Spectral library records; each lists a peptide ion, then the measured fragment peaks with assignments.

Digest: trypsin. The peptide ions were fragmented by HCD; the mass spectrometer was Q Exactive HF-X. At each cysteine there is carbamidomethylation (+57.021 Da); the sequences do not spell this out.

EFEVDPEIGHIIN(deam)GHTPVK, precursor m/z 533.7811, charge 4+
-----
> 102.057 422 <a1>
> 110.073 107 <imm(H)>
> 120.083 546 <imm(F)>
> 129.104 180 <y1-H2O>
> 130.088 106 <y1-NH3>
> 136.077 79
> 147.115 213 <y1>
> 169.099 58
> 173.131 67
> 175.121 60
> 183.115 366
> 185.095 138 <int DP-CO>
> 186.094 85
> 187.111 148 <int VD-CO>
> 195.091 105 <int GH>
> 197.131 56 <int PV>
> 199.111 97 <int TP>
> 200.142 105
> 201.126 355 <int EV-CO>
> 211.111 166 <int EV-H2O>
> 213.090 87 <int DP>
> 215.105 144 <int VD>
> 227.106 190 <int PE>
> 229.122 52 <int EV>
> 231.116 999
> 234.148 219
> 249.127 527 <a2>
> 259.111 443 <b2-H2O>
> 267.641 57
> 277.122 142 <b2>
> 300.952 61
> 308.175 153 <int IGH>
> 324.182 101
> 326.140 119
> 333.218 142
> 342.134 181 <int DPE>
> 343.239 254 <y3>
> 360.161 73
> 388.156 289 <b3-H2O>
> 421.262 75 <int IGHI>
> 433.745 56 <y8^2+>
> 444.288 56 <y4>
> 498.947 132
> 504.951 841 <y14^3+>
> 543.292 118 <y15^3+>
> 558.817 57 <y10^2+>
> 587.330 191 <y11^2+>
> 638.370 133 <y6>
> 643.872 186 <y12^2+>
> 647.359 138 <int PEIGHI>
> 649.291 68
> 683.869 53
> 699.394 97 <y13-H2O^2+>
> 708.397 141 <y13^2+>
> 735.390 72 <y7-H2O>
> 747.914 78 <y14-H2O^2+>
> 753.398 444 <y7>
> 756.921 404 <y14^2+>
> 762.389 54
> 814.437 126 <y15^2+>
> 848.473 57 <y8-H2O>
> 866.484 252 <y8>
> 894.500 52
> 979.572 92 <y9>
-----
Confidence: 0.99